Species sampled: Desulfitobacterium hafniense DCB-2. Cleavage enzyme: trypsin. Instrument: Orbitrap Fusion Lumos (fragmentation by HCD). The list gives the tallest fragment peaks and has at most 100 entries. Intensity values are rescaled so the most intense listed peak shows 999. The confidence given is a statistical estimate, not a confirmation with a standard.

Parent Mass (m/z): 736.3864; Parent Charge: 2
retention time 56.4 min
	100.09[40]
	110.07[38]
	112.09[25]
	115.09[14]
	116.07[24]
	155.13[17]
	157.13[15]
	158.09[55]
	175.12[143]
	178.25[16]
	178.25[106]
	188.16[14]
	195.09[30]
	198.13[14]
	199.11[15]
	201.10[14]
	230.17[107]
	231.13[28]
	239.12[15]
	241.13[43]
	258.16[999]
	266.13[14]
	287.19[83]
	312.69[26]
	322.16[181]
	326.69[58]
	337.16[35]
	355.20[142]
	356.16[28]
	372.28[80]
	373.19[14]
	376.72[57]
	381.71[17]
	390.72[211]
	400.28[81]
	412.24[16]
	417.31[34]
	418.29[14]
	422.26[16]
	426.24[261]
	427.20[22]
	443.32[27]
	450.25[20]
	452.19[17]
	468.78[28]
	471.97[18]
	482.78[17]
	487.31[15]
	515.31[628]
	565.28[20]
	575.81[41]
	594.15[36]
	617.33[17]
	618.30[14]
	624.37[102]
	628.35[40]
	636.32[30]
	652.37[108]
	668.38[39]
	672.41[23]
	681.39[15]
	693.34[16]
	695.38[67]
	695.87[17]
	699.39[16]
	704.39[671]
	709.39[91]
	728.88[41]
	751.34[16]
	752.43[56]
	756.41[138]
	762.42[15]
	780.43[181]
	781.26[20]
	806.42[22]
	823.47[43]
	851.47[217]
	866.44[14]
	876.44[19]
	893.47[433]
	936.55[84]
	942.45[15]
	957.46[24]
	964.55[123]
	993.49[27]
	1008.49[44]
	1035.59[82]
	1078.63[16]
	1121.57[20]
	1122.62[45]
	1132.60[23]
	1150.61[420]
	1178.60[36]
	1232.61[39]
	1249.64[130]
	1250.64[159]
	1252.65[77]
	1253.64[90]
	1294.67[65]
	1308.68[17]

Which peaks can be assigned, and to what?
175.12 -> y1 +R; 322.16 -> y2 +M(+15.99); 957.46 -> y9; 287.19 -> b1 +(+229.16)-G; 400.28 -> b2 +L; 515.31 -> b3 +D; 652.37 -> b4 +H; 709.39 -> b5 +G; 780.43 -> b6 +A; 390.72 -> b6++; 851.47 -> b7 +A; 426.24 -> b7++; 964.55 -> b8 +I; 482.78 -> b8++; 1035.59 -> b9 +A; 1150.61 -> b10 +D; 575.81 -> b10++; 158.09 -> y1-NH3; 258.16 -> y2-CH4SO; 628.35 -> y6-CH4SO; 699.39 -> y7-CH4SO; 373.19 -> y7-H2O++; 756.41 -> y8-CH4SO; 893.47 -> y9-CH4SO; 1008.49 -> y10-CH4SO; 1121.57 -> y11-CH4SO; 762.42 -> b6-H2O; 381.71 -> b6-H2O++; 1132.60 -> b10-H2O; 372.28 -> a2; 487.31 -> a3; 624.37 -> a4; 681.39 -> a5; 752.43 -> a6; 823.47 -> a7; 936.55 -> a8; 1122.62 -> a10; 704.39 -> precursor-CH4SO++; 266.13 -> int. HGA; 337.16 -> int. HGAA; 110.07 -> imm(H); 112.09 -> imm(R-NH3); 230.17 -> cleaved tag

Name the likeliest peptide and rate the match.
(+229.16)-GLDHGAAIADM(+15.99)R (confidence 0.99)

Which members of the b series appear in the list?
b1, b2, b3, b4, b5, b6, b7, b8, b9 and b10.